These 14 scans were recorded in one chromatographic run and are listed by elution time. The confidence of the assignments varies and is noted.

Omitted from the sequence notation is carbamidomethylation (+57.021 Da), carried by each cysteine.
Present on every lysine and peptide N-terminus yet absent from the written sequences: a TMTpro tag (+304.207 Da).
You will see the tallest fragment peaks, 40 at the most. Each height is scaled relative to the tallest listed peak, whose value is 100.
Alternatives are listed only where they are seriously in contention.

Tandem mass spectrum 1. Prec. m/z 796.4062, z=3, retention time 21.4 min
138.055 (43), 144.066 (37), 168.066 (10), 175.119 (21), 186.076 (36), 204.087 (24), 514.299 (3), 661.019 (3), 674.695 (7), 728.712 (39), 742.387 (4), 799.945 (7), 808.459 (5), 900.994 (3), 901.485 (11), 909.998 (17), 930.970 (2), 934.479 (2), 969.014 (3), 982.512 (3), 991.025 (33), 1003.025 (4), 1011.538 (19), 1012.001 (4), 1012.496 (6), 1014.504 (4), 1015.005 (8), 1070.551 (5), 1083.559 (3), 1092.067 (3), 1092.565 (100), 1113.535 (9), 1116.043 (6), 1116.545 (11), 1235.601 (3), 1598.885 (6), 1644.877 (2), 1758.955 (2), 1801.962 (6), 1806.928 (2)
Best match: no peptide assigned

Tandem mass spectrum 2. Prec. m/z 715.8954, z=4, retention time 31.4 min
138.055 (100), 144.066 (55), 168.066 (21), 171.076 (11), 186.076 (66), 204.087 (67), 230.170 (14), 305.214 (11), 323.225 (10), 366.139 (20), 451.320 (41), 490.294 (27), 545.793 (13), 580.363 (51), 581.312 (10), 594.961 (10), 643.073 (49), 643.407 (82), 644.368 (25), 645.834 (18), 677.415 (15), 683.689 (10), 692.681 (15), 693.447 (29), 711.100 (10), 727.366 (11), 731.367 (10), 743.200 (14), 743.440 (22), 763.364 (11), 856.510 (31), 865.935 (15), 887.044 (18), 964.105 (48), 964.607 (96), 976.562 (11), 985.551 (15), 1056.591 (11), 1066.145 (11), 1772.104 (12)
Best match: KLTPTTPEK, carrying O-linked sugar of composition HexNAc3Hex2 (+933.344 Da) at an undetermined site
Posterior probability: 90%
Not ruled out: nothing close
Assigned peaks: 138.055 = ox HexNAc fragment; 144.066 = ox HexNAc fragment; 168.066 = ox HexNAc-2H2O; 186.076 = ox HexNAc-H2O; 204.087 = ox HexNAc; 305.214 = whole tag; 366.139 = ox HexHexNAc; 451.320 = y1; 580.363 = y2; 643.073 = Y0 3+; 643.407 = Y0 3+ M+1; 677.415 = y3; 964.105 = Y0 2+; 964.607 = Y0 2+ M+1; 976.562 = y6

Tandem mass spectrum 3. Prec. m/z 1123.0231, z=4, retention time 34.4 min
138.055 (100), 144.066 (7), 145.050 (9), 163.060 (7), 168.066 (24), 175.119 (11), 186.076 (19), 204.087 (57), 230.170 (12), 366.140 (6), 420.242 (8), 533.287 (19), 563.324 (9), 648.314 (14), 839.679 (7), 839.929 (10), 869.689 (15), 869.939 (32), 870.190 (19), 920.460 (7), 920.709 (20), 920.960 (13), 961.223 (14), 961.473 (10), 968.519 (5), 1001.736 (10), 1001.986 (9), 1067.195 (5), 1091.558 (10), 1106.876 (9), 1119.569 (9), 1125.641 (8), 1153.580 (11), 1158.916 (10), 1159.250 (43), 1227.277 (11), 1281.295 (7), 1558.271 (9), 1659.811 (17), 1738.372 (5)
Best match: no peptide assigned

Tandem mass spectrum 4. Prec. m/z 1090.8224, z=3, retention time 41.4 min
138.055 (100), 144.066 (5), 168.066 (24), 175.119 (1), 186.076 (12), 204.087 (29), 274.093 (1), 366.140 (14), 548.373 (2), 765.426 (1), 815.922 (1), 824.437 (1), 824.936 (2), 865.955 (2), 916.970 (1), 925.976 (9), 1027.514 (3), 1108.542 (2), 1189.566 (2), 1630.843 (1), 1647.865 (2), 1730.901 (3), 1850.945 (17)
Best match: FN(+1622.58)STEYQVVTR
Posterior probability: 90%
Not ruled out: nothing close
Calculated mass: 3269.4405 Da
Bond coverage: 2 of 10
Protein match: Prolow-density lipoprotein receptor-related protein 1 (LRP1, Q07954)
Stretches of unproven order: F1-E5, Y6-T10
Assigned peaks: 138.055 = ox HexNAc fragment; 144.066 = ox HexNAc fragment; 168.066 = ox HexNAc-2H2O; 175.119 = y1; 186.076 = ox HexNAc-H2O; 204.087 = ox HexNAc; 366.140 = ox HexHexNAc; 765.426 = y6; 824.437 = Y0 2+; 824.936 = Y0 2+ M+1; 925.976 = Y1 2+; 1027.514 = Y2 2+; 1108.542 = Y3 2+; 1189.566 = Y4 2+; 1647.865 = Y0; 1850.945 = Y1

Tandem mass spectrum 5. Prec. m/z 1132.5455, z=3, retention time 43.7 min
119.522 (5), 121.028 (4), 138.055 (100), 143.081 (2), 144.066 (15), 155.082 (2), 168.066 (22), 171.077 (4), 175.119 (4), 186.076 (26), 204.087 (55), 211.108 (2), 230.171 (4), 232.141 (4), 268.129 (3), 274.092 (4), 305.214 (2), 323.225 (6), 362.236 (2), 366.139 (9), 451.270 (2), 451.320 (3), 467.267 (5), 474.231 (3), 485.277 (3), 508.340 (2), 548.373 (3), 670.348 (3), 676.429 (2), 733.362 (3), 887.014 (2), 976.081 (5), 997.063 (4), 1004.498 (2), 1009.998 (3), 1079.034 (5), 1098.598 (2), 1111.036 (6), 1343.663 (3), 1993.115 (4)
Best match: not identified

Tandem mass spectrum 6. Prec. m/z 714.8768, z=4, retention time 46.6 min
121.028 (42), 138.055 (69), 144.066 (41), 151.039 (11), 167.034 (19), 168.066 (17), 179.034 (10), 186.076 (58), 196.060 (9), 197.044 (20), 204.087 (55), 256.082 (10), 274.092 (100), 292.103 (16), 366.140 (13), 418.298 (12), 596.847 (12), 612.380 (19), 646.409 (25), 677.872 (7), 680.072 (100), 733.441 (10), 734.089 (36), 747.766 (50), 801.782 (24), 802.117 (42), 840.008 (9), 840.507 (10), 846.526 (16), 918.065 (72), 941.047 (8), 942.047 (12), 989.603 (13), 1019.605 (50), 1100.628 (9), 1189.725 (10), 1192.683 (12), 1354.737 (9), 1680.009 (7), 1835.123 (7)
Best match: ILDSIPPKTSR and O-linked sugar of composition HexNAc2Hex2NeuAc1 (+1021.360 Da), position not fixed by the fragments
Posterior probability: 90%
Not ruled out: nothing close
Assigned peaks: 138.055 = ox HexNAc fragment; 144.066 = ox HexNAc fragment; 168.066 = ox HexNAc-2H2O; 186.076 = ox HexNAc-H2O; 204.087 = ox HexNAc; 274.092 = ox NeuAc-H2O; 292.103 = ox NeuAc; 366.140 = ox HexHexNAc; 418.298 = b1; 612.380 = Y0 3+; 646.409 = b3; 680.072 = Y1 3+; 733.441 = b4; 846.526 = b5; 918.065 = Y0 2+; 989.603 = y6; 1019.605 = Y1 2+; 1189.725 = y8; 1835.123 = Y0

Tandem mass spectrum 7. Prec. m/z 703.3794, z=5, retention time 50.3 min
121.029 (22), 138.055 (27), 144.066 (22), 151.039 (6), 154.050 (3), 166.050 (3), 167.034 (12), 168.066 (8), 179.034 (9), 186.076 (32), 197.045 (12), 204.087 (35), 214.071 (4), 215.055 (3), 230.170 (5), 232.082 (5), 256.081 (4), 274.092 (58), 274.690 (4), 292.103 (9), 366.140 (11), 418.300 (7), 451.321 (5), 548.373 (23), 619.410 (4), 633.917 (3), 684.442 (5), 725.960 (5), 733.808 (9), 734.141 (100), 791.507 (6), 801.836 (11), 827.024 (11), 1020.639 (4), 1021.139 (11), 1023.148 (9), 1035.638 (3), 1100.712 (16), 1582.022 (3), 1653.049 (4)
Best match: ITTLKTTTLAPK + O-linked sugar of composition HexNAc2Hex2NeuAc2 (+1312.455 Da) (site open)
Posterior probability: 90%
Not ruled out: nothing close
Assigned peaks: 138.055 = ox HexNAc fragment; 144.066 = ox HexNAc fragment; 168.066 = ox HexNAc-2H2O; 186.076 = ox HexNAc-H2O; 204.087 = ox HexNAc; 274.092 = ox NeuAc-H2O; 274.690 = y2 2+; 292.103 = ox NeuAc; 366.140 = ox HexHexNAc; 418.300 = b1; 451.321 = y1; 548.373 = y2; 619.410 = y3; 633.917 = b6 2+; 684.442 = b7 2+; 725.960 = b8-H2O 2+; 734.141 = Y0 3+; 791.507 = b9 2+; 801.836 = Y1 3+; 827.024 = b10 2+; 1035.638 = y7; 1100.712 = Y0 2+; 1582.022 = b9; 1653.049 = b10

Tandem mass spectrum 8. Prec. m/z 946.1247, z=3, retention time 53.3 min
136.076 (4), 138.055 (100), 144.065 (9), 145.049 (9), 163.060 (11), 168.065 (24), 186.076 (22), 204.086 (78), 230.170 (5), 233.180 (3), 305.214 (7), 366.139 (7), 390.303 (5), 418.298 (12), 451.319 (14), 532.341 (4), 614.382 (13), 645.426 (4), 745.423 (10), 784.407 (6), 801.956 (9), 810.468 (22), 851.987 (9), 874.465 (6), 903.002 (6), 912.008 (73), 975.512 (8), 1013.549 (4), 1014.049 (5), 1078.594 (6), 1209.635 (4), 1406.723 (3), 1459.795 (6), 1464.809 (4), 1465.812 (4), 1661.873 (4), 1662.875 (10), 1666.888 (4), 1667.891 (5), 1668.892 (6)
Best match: IN(+1216.42)ITEMYK
Posterior probability: 90%
Not ruled out: nothing close
Calculated mass: 2835.3478 Da
Bond coverage: 7 of 7
Protein match: Thrombospondin type-1 domain-containing protein 4 (THSD4, Q6ZMP0)
Stretches of unproven order: none
Assigned peaks: 136.076 = imm Y; 138.055 = ox HexNAc fragment; 144.065 = ox HexNAc fragment; 168.065 = ox HexNAc-2H2O; 186.076 = ox HexNAc-H2O; 204.086 = ox HexNAc; 305.214 = whole tag; 366.139 = ox HexHexNAc; 390.303 = a1; 418.298 = b1; 451.319 = y1; 532.341 = b2; 614.382 = y2; 645.426 = b3; 745.423 = y3; 810.468 = Y0 2+; 874.465 = y4; 912.008 = Y1 2+; 975.512 = y5; 1013.549 = Y2 2+; 1014.049 = Y2 2+ M+1

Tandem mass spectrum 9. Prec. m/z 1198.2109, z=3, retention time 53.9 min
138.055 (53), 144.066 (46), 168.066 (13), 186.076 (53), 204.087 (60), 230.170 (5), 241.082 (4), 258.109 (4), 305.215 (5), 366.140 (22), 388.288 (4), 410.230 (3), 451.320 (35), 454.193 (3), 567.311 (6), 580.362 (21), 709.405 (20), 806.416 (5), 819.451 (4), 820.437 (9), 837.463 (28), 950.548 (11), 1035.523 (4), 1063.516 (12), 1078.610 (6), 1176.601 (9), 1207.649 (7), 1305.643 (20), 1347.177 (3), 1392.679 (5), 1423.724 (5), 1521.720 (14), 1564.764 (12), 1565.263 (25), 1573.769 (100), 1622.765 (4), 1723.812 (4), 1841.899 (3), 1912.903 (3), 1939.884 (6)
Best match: unknown

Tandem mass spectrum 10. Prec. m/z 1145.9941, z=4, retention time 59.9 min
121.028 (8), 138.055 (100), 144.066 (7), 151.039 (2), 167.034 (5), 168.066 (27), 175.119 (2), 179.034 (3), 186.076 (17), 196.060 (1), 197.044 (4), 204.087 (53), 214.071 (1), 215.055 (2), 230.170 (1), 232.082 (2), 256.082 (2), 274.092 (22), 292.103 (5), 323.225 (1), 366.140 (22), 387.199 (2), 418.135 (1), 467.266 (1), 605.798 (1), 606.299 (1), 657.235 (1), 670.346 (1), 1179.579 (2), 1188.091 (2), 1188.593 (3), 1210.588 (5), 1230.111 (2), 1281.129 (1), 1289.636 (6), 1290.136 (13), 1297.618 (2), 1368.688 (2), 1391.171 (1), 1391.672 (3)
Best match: SEGSSVN(+2204.77)LSPPLEQCVPDR with an M+1 precursor
Posterior probability: 90%
Not ruled out: nothing close
Calculated mass: 4578.9484 Da
Bond coverage: 4 of 18
Protein match: Prothrombin (F2, P00734)
Stretches of unproven order: S1-L8, P10-V16, P17-D18
Assigned peaks: 138.055 = ox HexNAc fragment; 144.066 = ox HexNAc fragment; 168.066 = ox HexNAc-2H2O; 175.119 = y1; 186.076 = ox HexNAc-H2O; 204.087 = ox HexNAc; 274.092 = ox NeuAc-H2O; 292.103 = ox NeuAc; 366.140 = ox HexHexNAc; 387.199 = y3; 605.798 = y10 2+; 606.299 = y10 2+ M+1; 657.235 = ox HexHexNAcNeuAc; 1188.091 = Y0 2+; 1188.593 = Y0 2+ M+1; 1210.588 = y10; 1289.636 = Y1 2+; 1290.136 = Y1 2+ M+1; 1297.618 = y11; 1391.171 = Y2 2+; 1391.672 = Y2 2+ M+1

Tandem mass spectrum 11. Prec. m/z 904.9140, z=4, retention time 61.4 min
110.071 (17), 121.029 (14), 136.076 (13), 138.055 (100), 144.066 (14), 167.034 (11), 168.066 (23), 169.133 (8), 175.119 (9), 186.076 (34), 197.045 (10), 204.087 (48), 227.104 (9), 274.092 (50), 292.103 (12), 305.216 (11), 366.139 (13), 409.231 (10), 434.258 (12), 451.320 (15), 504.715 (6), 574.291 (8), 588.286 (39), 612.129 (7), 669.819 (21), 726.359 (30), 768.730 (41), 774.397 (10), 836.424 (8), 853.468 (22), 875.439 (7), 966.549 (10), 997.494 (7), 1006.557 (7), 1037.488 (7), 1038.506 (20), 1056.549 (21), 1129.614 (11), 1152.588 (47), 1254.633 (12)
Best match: EPQDTYHYLPFSLPHR with O-linked sugar of composition HexNAc2Hex2NeuAc2 (+1312.455 Da); the site is not settled
Posterior probability: 90%
Not ruled out: nothing close
Assigned peaks: 110.071 = imm H; 136.076 = imm Y; 138.055 = ox HexNAc fragment; 144.066 = ox HexNAc fragment; 168.066 = ox HexNAc-2H2O; 175.119 = y1; 186.076 = ox HexNAc-H2O; 204.087 = ox HexNAc; 274.092 = ox NeuAc-H2O; 292.103 = ox NeuAc; 305.216 = whole tag; 366.139 = ox HexHexNAc; 409.231 = y3; 434.258 = b1; 588.286 = b7 2+; 669.819 = b8 2+; 726.359 = b9 2+; 768.730 = Y0 3+; 774.397 = b4; 836.424 = Y1 3+; 853.468 = y7; 875.439 = b5; 966.549 = y8; 1038.506 = b6; 1129.614 = y9; 1152.588 = Y0 2+

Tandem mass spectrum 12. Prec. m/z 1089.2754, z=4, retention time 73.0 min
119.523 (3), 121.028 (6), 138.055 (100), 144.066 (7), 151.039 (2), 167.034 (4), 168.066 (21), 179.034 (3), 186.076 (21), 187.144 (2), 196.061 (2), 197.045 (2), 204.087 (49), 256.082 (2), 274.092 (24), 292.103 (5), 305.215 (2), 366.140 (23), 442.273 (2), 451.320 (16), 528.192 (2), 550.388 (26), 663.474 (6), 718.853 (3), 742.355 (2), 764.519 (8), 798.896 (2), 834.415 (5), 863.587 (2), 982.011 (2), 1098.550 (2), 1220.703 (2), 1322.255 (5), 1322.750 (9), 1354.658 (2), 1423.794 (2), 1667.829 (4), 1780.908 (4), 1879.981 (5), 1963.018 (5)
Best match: HFFN(+1913.68)VSDELALVTIVK
Posterior probability: 90%
Not ruled out: nothing close
Calculated mass: 4353.0793 Da
Bond coverage: 6 of 15
Protein match: Integrin alpha-1 (ITGA1, P56199)
Stretches of unproven order: F2-L11
Assigned peaks: 138.055 = ox HexNAc fragment; 144.066 = ox HexNAc fragment; 168.066 = ox HexNAc-2H2O; 186.076 = ox HexNAc-H2O; 204.087 = ox HexNAc; 274.092 = ox NeuAc-H2O; 292.103 = ox NeuAc; 305.215 = whole tag; 366.140 = ox HexHexNAc; 442.273 = b1; 451.320 = y1; 528.192 = ox Hex2HexNAc; 550.388 = y2; 663.474 = y3; 764.519 = y4; 863.587 = y5; 1220.703 = Y0 2+; 1322.255 = Y1 2+; 1322.750 = Y1 2+ M+1; 1423.794 = Y2 2+

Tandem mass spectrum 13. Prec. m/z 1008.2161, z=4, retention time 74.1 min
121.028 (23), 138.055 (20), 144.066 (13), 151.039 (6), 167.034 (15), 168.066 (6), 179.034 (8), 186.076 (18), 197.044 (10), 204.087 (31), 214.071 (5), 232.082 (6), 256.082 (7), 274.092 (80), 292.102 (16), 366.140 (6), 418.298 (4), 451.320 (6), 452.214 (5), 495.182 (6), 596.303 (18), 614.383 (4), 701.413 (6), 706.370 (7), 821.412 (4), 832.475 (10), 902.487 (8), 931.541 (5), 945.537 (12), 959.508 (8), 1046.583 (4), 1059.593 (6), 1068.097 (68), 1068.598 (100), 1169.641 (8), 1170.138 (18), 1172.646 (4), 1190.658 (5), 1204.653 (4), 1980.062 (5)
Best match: LGLEDVGTTPFSYK and O-linked sugar of composition HexNAc2Hex2NeuAc4 (+1894.646 Da), position not fixed by the fragments
Posterior probability: 90%
Not ruled out: nothing close
Assigned peaks: 138.055 = ox HexNAc fragment; 144.066 = ox HexNAc fragment; 168.066 = ox HexNAc-2H2O; 186.076 = ox HexNAc-H2O; 204.087 = ox HexNAc; 274.092 = ox NeuAc-H2O; 292.102 = ox NeuAc; 366.140 = ox HexHexNAc; 418.298 = b1; 451.320 = y1; 614.383 = y2; 701.413 = y3; 832.475 = b5; 931.541 = b6; 945.537 = y5; 1046.583 = y6; 1068.097 = Y0 2+; 1068.598 = Y0 2+ M+1; 1169.641 = Y1 2+; 1170.138 = Y1 2+ M+1; 1172.646 = b9-H2O; 1190.658 = b9; 1204.653 = y8

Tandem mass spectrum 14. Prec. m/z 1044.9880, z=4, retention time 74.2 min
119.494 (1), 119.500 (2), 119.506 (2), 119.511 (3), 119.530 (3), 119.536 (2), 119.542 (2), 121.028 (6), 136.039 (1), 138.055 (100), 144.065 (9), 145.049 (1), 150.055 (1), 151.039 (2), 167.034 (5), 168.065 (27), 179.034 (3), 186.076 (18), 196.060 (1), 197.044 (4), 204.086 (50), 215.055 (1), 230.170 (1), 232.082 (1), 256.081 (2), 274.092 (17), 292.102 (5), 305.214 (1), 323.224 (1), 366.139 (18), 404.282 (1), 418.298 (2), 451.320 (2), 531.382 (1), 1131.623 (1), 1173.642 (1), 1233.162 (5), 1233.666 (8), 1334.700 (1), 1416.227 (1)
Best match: no confident match

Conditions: The sample derives from Homo sapiens. Sample details: material: aortic valve leaflet; extract: guanidine HCl extract, glycopeptide enriched (HILIC-Z); multiplexed groups: control valve, noncalcified and calcified regions of diseased valve, pooled reference. Digestion enzyme: trypsin. Which instrument and fragmentation? Orbitrap Ascend and HCD.